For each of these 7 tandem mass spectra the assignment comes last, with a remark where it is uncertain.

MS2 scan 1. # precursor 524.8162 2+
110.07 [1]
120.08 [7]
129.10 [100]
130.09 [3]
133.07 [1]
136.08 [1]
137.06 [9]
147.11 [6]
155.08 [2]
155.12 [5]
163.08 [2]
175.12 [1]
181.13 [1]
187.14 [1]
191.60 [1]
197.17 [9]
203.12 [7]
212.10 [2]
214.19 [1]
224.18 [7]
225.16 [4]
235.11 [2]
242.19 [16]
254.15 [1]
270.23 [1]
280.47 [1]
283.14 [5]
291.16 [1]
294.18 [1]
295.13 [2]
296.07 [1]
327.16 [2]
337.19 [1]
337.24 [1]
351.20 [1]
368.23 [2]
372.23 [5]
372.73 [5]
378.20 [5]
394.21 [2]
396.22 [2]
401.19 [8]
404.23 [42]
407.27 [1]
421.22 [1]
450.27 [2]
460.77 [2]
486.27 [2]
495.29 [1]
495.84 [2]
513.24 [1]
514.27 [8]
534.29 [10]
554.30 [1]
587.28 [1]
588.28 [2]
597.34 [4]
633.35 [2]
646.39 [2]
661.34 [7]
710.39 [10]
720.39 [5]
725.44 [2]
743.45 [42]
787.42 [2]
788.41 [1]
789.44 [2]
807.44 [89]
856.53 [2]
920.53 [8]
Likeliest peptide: KLPGVM[Oxidation]LFK (prob. 0.99)
Protein: 1-phosphatidylinositol 4,5-bisphosphate phosphodiesterase zeta-1 (PLCZ1, Q86YW0)
Position in protein: 328-336
Residues whose order the peaks leave open: G4-V5
Fragment ions: [(120.08, "Imm-F"), (129.10, "y1-H2O"), (130.09, "y1-NH3"), (147.11, "y1"), (155.08, "internal PG"), (214.19, "a2"), (224.18, "b2-H2O"), (225.16, "b2-NH3"), (242.19, "b2"), (254.15, "internal PGV"), (294.18, "y2"), (372.23, "y7-CH4SO^2"), (401.19, "internal PGVM[Oxidation]"), (404.23, "y7^2"), (407.27, "y3"), (460.77, "y8^2"), (514.27, "internal PGVM[Oxidation]L"), (554.30, "y4"), (646.39, "y6-CH4SO"), (661.34, "internal PGVM[Oxidation]LF"), (710.39, "y6"), (743.45, "y7-CH4SO"), (807.44, "y7"), (856.53, "y8-CH4SO"), (920.53, "y8")]

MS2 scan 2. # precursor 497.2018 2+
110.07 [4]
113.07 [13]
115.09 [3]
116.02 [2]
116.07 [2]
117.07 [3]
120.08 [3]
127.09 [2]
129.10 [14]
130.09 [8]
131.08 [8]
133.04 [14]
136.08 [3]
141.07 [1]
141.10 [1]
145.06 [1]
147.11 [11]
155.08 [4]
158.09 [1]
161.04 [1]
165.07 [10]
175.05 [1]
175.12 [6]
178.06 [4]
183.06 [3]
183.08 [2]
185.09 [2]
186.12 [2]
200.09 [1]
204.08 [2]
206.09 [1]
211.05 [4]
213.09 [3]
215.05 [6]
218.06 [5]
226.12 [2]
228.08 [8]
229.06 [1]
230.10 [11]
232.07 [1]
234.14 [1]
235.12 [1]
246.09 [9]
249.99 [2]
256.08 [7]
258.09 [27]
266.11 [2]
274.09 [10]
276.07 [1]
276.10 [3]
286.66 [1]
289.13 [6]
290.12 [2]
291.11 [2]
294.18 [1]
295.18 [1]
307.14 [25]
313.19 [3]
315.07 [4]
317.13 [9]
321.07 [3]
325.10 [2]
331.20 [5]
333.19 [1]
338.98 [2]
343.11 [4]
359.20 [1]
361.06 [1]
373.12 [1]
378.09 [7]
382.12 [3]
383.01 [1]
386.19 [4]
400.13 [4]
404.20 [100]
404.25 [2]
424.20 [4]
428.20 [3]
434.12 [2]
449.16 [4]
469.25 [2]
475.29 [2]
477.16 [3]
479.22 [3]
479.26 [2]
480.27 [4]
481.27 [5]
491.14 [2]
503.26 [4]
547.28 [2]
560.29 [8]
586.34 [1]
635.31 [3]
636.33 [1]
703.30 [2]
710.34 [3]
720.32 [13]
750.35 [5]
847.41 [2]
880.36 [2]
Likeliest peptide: [Acetyl]-AC[Carbamidomethyl]C[Carbamidomethyl]GVPC[Carbamidomethyl]K (prob. 0.99)
Protein: Collagen alpha-3(VI) chain (COL6A3, P12111)
Position in protein: 2028-2035
Residues whose order the peaks leave open: A1-C2
Fragment ions: [(129.10, "y1-H2O"), (130.09, "y1-NH3"), (133.04, "Imm-C(cam)"), (147.11, "y1"), (246.09, "a2"), (256.08, "b2-H2O"), (274.09, "b2"), (289.13, "y2-H2O"), (290.12, "y2-NH3"), (307.14, "y2"), (317.13, "internal C[Carbamidomethyl]GV"), (378.09, "internal C[Carbamidomethyl]C[Carbamidomethyl]G"), (386.19, "y3-H2O"), (404.20, "y3"), (434.12, "b3"), (477.16, "internal C[Carbamidomethyl]C[Carbamidomethyl]GV"), (491.14, "b4"), (503.26, "y4"), (560.29, "y5"), (703.30, "y6-NH3"), (720.32, "y6")]

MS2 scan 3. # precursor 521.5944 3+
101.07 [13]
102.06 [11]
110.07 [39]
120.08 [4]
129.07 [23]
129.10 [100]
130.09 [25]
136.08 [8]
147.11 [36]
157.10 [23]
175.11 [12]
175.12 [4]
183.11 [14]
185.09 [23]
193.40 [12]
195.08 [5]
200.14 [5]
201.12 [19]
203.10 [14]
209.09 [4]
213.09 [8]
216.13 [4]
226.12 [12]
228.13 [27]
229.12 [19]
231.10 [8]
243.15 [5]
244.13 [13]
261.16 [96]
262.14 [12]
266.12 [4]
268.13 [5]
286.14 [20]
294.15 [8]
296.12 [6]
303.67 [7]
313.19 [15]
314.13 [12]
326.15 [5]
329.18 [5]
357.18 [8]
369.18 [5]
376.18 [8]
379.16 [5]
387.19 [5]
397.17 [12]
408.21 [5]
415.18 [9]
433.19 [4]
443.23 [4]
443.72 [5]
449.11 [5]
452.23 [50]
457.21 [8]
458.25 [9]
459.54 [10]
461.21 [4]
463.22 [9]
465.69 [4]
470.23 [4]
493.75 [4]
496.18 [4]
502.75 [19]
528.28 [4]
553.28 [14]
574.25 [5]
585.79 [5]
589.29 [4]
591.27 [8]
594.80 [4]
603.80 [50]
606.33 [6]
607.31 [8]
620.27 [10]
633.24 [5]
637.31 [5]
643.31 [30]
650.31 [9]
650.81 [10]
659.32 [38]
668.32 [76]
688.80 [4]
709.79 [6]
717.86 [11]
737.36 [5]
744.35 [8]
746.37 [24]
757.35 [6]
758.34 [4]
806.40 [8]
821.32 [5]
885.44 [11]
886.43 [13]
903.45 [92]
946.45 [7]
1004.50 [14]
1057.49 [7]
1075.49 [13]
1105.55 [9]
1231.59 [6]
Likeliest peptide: AGVETTTPSKQSN[Deamidated]NK (prob. 0.90); AGVETTTPSKQSNN[Deamidated]K (prob. 0.10)
Residues whose order the peaks leave open: S9-K10
Fragment ions for the first candidate: [(101.07, "a2"), (102.06, "Imm-E"), (129.07, "b2"), (129.10, "y1-H2O"), (130.09, "y1-NH3"), (147.11, "y1"), (157.10, "internal GV"), (175.11, "internal TT-CO"), (185.09, "internal PS"), (200.14, "a3"), (201.12, "internal VE-CO"), (203.10, "internal TT"), (213.09, "internal ET-H2O"), (216.13, "internal SK"), (228.13, "b3"), (229.12, "internal VE"), (231.10, "internal ET"), (243.15, "y2-H2O"), (244.13, "y2-NH3"), (261.16, "y2"), (268.13, "internal GVE-H2O"), (286.14, "internal GVE"), (313.19, "internal PSK"), (329.18, "a4"), (357.18, "b4"), (376.18, "y3"), (387.19, "internal GVET"), (433.19, "internal ETTT"), (443.23, "y8-H2O^2"), (443.72, "y8-NH3^2"), (452.23, "y8^2"), (463.22, "y4"), (493.75, "y9-H2O^2"), (502.75, "y9^2"), (528.28, "internal PSKQS"), (553.28, "y10^2"), (574.25, "y5-NH3"), (585.79, "b12-NH3^2"), (591.27, "y5"), (594.80, "y11-H2O^2"), (603.80, "y11^2"), (643.31, "b13-NH3^2"), (659.32, "y12-H2O^2"), (668.32, "y12^2"), (717.86, "y13^2"), (737.36, "y14-H2O^2"), (746.37, "y14^2"), (806.40, "y7"), (885.44, "y8-H2O"), (886.43, "y8-NH3"), (903.45, "y8"), (1004.50, "y9"), (1105.55, "y10")]

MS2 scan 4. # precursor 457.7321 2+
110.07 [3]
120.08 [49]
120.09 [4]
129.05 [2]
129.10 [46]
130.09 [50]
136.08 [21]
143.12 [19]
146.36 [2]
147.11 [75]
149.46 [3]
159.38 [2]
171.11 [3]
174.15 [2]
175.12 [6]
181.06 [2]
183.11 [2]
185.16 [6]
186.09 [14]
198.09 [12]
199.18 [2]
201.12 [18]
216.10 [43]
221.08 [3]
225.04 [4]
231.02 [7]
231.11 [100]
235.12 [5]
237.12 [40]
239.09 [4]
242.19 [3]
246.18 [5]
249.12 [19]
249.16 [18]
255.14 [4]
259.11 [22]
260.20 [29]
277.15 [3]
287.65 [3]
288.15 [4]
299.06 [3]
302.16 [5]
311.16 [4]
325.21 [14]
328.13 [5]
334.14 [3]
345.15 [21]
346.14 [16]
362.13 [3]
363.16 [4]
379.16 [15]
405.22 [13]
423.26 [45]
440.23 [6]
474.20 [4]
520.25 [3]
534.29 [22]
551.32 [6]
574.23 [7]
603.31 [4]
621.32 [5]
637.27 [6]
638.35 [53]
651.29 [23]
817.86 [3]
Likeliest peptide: Q[Deamidated]FSQYIK (prob. 0.99)
Protein: Large ribosomal subunit protein uL18 (RPL5, P46777)
Position in protein: 222-228
Residues whose order the peaks leave open: Q1-F2
Fragment ions: [(120.08, "Imm-F"), (129.10, "y1-H2O"), (130.09, "y1-NH3"), (136.08, "Imm-Y"), (147.11, "y1"), (198.09, "internal SQ-H2O"), (216.10, "internal SQ"), (242.19, "y2-H2O"), (249.12, "a2"), (249.16, "internal YI-CO"), (259.11, "b2-H2O"), (260.20, "y2"), (277.15, "internal YI"), (311.16, "y5-NH3^2"), (345.15, "internal FSQ-H2O"), (346.14, "b3-H2O"), (363.16, "internal FSQ"), (379.16, "internal SQY"), (423.26, "y3"), (474.20, "b4-H2O"), (534.29, "y4-NH3"), (551.32, "y4"), (621.32, "y5-NH3"), (638.35, "y5")]

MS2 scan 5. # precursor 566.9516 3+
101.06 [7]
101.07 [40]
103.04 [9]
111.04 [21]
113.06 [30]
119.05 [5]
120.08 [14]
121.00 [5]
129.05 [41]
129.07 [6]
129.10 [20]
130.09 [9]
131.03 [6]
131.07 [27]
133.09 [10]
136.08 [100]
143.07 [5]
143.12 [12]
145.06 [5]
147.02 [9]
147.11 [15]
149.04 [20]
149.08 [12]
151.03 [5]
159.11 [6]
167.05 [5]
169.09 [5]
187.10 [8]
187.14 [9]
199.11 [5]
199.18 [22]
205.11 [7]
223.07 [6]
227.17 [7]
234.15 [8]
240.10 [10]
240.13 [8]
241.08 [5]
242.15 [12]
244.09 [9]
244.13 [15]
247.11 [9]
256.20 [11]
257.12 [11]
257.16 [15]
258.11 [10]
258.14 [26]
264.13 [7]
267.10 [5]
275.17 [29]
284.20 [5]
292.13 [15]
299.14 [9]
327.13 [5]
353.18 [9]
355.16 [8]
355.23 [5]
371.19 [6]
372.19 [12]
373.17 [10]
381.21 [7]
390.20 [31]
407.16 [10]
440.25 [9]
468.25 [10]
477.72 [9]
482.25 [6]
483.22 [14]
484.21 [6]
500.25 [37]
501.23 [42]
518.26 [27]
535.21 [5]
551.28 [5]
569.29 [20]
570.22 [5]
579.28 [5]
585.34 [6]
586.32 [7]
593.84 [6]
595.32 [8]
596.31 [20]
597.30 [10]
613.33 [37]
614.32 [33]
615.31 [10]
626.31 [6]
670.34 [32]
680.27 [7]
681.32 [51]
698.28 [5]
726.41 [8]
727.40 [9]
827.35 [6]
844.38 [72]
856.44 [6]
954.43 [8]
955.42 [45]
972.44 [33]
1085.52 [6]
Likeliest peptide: SGVQQLIQYYQDQK picked at isotope +1 (prob. 0.60); SGVQQ[Deamidated]LIQYYQDQK (prob. 0.20); SGVQ[Deamidated]QLIQYYQDQK (prob. 0.15)
Protein: Apolipoprotein F (APOF, Q13790)
Position in protein: 251-264
Fragment ions for the first candidate: [(101.07, "Imm-Q"), (129.10, "y1-H2O"), (130.09, "y1-NH3"), (136.08, "Imm-Y"), (145.06, "b2"), (147.11, "y1"), (199.18, "internal LI-CO"), (227.17, "internal LI"), (242.15, "internal QL"), (244.09, "internal QD"), (244.13, "b3"), (257.12, "internal QQ"), (257.16, "y2-H2O"), (258.14, "y2-NH3"), (264.13, "internal QY-CO"), (275.17, "y2"), (292.13, "internal QY"), (299.14, "internal YY-CO"), (327.13, "internal YY"), (355.16, "b4-NH3"), (355.23, "internal QLI"), (372.19, "b4"), (373.17, "y3-NH3"), (390.20, "y3"), (407.16, "internal YQD"), (477.72, "y7-H2O^2"), (483.22, "b5-NH3"), (500.25, "b5"), (501.23, "y4-NH3"), (518.26, "y4"), (535.21, "internal YQDQ"), (570.22, "internal YYQD"), (585.34, "a6"), (595.32, "b6-H2O"), (596.31, "b6-NH3"), (613.33, "b6"), (681.32, "y5"), (726.41, "b7"), (844.38, "y6"), (954.43, "y7-H2O"), (955.42, "y7-NH3"), (972.44, "y7")]

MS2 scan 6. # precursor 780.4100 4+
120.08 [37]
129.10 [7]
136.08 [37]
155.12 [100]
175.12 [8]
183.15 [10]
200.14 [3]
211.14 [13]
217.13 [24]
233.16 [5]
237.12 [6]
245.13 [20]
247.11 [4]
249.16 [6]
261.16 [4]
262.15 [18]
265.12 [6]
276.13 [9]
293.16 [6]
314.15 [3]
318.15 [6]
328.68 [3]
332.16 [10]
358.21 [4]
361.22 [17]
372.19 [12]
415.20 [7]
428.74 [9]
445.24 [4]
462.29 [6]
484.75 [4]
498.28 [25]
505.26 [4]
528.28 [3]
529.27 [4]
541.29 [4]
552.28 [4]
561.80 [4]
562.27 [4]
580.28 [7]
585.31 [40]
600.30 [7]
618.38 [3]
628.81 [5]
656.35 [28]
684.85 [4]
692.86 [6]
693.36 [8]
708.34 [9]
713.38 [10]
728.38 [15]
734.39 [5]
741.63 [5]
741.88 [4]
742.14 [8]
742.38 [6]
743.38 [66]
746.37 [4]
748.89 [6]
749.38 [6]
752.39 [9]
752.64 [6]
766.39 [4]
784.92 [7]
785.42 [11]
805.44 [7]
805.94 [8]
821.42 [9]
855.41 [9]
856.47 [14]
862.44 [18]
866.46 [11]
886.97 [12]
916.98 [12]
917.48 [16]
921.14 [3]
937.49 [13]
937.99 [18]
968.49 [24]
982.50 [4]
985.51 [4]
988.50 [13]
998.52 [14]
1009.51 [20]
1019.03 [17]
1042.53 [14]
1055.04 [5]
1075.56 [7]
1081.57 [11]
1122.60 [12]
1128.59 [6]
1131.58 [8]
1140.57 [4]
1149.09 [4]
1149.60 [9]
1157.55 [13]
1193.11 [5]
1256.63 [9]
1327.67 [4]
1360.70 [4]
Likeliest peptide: IPFSTFQFLYTYIAK[Acetyl]VDGEISASHVSR (prob. 0.75); [Acetyl]-IPFSTFQFLYTYIAKVDGEISASHVSR (prob. 0.15)
Protein: Ropporin-1A (ROPN1, Q9HAT0)
Position in protein: 156-182
Fragment ions for the first candidate: [(120.08, "Imm-F"), (136.08, "Imm-Y"), (175.12, "y1"), (183.15, "a2"), (211.14, "b2"), (217.13, "internal PF-CO"), (233.16, "internal FL-CO"), (237.12, "internal YT-CO"), (245.13, "internal PF"), (247.11, "internal YT-H2O"), (261.16, "internal FL"), (262.15, "y2"), (265.12, "internal YT"), (276.13, "internal FQ"), (293.16, "y5^2"), (314.15, "internal PFS-H2O"), (328.68, "y6^2"), (332.16, "internal PFS"), (358.21, "b3"), (361.22, "y3"), (372.19, "y7^2"), (428.74, "y8^2"), (445.24, "b4"), (498.28, "y4"), (528.28, "b5-H2O"), (552.28, "internal QFLY"), (580.28, "internal PFSTF"), (585.31, "y5"), (628.81, "y12^2"), (656.35, "y6"), (693.36, "b6"), (708.34, "internal PFSTFQ"), (743.38, "y7"), (749.38, "y14^2"), (805.94, "y15^2"), (821.42, "b7"), (856.47, "y8"), (921.14, "y24^3"), (937.99, "y17^2"), (968.49, "b8"), (985.51, "y9"), (1042.53, "y10"), (1081.57, "b9"), (1149.60, "y20^2"), (1157.55, "y11"), (1256.63, "y12"), (1327.67, "b11-H2O")]

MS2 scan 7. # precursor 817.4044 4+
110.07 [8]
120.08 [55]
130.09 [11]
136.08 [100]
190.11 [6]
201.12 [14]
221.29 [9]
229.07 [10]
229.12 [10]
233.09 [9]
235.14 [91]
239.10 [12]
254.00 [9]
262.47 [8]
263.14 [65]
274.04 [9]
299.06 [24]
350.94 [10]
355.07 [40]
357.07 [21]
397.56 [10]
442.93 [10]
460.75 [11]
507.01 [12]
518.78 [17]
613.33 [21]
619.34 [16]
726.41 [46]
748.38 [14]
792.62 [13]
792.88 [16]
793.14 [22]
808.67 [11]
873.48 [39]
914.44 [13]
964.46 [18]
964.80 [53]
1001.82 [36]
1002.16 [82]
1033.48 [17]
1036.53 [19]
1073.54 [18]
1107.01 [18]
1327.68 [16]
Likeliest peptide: VYLDENYKSQEHFTALGSFYFLHESLK picked at isotope +1 (prob. 0.60)
Fragment ions: [(110.07, "Imm-H"), (120.08, "Imm-F"), (130.09, "y1-NH3"), (136.08, "Imm-Y"), (201.12, "internal SL"), (229.12, "internal LD"), (235.14, "a2"), (263.14, "b2"), (518.78, "y8^2"), (613.33, "y5"), (726.41, "y6"), (873.48, "y7"), (1001.82, "y25^3"), (1002.16, "y25^3 iso1"), (1033.48, "b18-NH3^2"), (1036.53, "y8"), (1107.01, "b19-NH3^2"), (1327.68, "y11")]

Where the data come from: Origin (species): Homo sapiens. Proteins were proteolysed with trypsin. Fragmentation = HCD.